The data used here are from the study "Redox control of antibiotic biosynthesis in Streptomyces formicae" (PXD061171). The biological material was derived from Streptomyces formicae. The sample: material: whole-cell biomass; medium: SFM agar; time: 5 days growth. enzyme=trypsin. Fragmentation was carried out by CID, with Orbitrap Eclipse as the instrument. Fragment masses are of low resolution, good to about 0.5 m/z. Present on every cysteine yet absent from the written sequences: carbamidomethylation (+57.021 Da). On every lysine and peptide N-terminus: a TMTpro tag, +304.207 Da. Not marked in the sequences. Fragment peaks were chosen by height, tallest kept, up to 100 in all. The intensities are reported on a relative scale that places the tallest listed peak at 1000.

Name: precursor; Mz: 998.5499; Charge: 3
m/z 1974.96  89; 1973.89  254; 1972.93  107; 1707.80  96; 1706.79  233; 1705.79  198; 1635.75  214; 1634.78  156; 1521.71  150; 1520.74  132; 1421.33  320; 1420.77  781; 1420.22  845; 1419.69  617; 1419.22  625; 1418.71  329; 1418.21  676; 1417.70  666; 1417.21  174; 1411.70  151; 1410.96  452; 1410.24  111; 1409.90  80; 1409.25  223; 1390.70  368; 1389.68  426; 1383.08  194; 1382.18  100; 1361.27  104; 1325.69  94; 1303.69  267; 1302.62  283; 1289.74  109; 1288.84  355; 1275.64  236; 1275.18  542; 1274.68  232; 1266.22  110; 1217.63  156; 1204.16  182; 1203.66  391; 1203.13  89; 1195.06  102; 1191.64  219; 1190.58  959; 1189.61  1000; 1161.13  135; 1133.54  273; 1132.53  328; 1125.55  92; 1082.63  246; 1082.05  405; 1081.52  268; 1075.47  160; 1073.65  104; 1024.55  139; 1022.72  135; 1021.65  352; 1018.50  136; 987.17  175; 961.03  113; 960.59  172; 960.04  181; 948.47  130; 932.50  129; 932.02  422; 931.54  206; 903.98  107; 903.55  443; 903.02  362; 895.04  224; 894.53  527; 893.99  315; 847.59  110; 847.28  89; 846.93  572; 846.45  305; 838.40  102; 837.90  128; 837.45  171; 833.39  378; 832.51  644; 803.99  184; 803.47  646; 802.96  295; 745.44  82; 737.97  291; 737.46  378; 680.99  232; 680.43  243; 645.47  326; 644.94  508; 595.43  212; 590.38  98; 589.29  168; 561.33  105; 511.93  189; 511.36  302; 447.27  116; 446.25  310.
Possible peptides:
- NAVKPAVANMSLGGGADSALDTAVR (prob. 99%)
Modified residues: only the fixed ones; Precursor mass error: +0.6 ppm; Protein's organism: Streptomyces formicae
Fragment assignments: 446.25 y4 | 447.27 y4 isotope | 511.36 b4++ | 561.33 y5 | 589.29 b3 | 595.43 y13++ or b6++ | 644.94 b7++ | 680.43 b8++ | 737.46 b9++ | 745.44 y7 | 803.47 b10++ | 832.51 y8 | 833.39 y8 isotope | 846.45 b11++ | 903.02 y19++ or b12++ | 932.02 b13++ | 960.04 b14++ | 987.17 y21++ | 1018.50 y10 | 1021.65 b4 | 1022.72 b4 isotope | 1075.47 y11 | 1082.05 b17++ | 1132.53 y12 | 1133.54 y12 isotope | 1161.13 b19++ | 1189.61 y13 | 1203.13 y22++ | 1275.18 b21++ | 1288.84 b7 | 1289.74 b7 isotope | 1302.62 y14 | 1303.69 y14 isotope | 1325.69 b22++ | 1389.68 y15 | 1390.70 y15 isotope | 1520.74 y16 | 1521.71 y16 isotope | 1634.78 y17 | 1705.79 y18 | 1706.79 y18 isotope | 1972.93 y21